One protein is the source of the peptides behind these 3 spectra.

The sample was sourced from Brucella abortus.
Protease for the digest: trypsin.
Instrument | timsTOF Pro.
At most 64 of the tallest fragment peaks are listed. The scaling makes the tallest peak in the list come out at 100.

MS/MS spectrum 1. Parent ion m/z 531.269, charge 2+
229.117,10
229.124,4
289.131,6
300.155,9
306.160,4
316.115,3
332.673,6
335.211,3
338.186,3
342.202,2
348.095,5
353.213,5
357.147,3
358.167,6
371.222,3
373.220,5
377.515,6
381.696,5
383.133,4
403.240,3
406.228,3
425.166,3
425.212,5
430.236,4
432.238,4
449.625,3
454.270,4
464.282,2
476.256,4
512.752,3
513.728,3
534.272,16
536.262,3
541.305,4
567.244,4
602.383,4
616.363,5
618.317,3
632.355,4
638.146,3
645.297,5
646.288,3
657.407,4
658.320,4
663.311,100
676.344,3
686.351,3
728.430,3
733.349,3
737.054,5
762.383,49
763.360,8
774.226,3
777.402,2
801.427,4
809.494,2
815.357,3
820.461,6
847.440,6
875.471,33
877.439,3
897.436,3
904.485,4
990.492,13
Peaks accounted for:
m/z 229.117: DL internal
m/z 289.131: y2-NH3
m/z 300.155: b3
m/z 306.160: y2
m/z 342.202: LVE internal
m/z 381.696: y6++
m/z 534.272: y4
m/z 645.297: y5-H2O
m/z 646.288: y5-NH3
m/z 663.311: y5
m/z 762.383: y6
m/z 875.471: y7
m/z 990.492: y8
Assignment: ADLVEEVMR (prob. 0.99)

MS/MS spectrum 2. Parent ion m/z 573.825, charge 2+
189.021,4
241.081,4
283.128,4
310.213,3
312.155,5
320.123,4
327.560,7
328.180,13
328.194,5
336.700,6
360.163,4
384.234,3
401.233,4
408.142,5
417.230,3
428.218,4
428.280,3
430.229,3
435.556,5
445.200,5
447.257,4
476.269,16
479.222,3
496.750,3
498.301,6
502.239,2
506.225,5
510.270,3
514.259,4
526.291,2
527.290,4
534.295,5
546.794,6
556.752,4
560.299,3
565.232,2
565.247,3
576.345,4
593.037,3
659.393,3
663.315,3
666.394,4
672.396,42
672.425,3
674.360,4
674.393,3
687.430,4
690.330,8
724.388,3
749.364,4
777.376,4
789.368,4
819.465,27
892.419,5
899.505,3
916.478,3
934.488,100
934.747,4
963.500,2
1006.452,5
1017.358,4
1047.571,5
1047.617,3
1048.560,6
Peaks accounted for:
m/z 336.700: y6++
m/z 401.233: y7-H2O++
m/z 476.269: y4
m/z 526.291: PVTEV internal
m/z 672.396: y6
m/z 819.465: y7
m/z 916.478: y8-H2O
m/z 934.488: y8
m/z 1047.571: y9
Assignment: VIDFPVTEVK (prob. 0.99)

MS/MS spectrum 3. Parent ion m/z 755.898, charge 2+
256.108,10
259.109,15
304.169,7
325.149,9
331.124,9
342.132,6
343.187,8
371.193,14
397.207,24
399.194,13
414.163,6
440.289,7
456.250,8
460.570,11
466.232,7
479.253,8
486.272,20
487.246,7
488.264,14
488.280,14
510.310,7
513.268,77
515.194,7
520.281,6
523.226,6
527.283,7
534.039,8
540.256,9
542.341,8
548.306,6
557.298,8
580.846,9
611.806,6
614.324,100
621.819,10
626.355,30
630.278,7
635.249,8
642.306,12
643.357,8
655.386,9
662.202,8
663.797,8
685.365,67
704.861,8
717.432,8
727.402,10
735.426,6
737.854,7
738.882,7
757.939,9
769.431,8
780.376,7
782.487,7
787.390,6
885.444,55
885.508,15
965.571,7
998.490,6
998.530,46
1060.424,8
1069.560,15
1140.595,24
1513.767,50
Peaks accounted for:
m/z 371.193: b4
m/z 486.272: y4
m/z 513.268: b6
m/z 557.298: y5
m/z 614.324: y6
m/z 626.355: b7
m/z 685.365: y7
m/z 885.444: y9
m/z 998.530: y10
m/z 1069.560: y11
m/z 1140.595: y12
Assignment: ADALAALEAAGAPVDR (prob. 0.99)

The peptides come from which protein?
Phenylalanine--tRNA ligase beta subunit (pheT, Q57AD9).

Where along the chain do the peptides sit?
VIDFPVTEVK (405-414), ADLVEEVMR (459-467), ADALAALEAAGAPVDR (621-636).

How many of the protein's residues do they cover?
Coverage 4% (35/804 residues).